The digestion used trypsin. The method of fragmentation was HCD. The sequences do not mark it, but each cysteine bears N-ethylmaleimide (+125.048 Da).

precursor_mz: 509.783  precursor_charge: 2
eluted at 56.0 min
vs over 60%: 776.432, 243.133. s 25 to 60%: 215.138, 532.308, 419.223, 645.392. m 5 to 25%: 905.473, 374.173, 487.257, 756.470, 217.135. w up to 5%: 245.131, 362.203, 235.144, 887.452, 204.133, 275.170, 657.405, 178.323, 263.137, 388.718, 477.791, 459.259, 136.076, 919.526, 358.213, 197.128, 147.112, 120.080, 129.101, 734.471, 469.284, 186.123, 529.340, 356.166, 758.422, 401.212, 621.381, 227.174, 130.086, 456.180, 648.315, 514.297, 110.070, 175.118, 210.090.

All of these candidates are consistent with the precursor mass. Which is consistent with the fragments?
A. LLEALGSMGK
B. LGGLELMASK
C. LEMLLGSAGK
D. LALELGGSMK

C, sequence LEMLLGSAGK.

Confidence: secure
Matched peaks: 129.101 y1-H2O; 130.086 y1-NH3; 147.112 y1; 186.123 y2-H2O; 204.133 y2; 215.138 a2; 217.135 int ML-CO; 227.174 int LL; 243.133 b2; 245.131 int ML; 275.170 y3; 356.166 b3-H2O; 358.213 int MLL; 362.203 y4; 374.173 b3; 388.718 y8++; 401.212 y5-H2O; 419.223 y5; 459.259 a4; 487.257 b4; 514.297 y6-H2O; 532.308 y6; 645.392 y7; 758.422 y8-H2O; 776.432 y8; 905.473 y9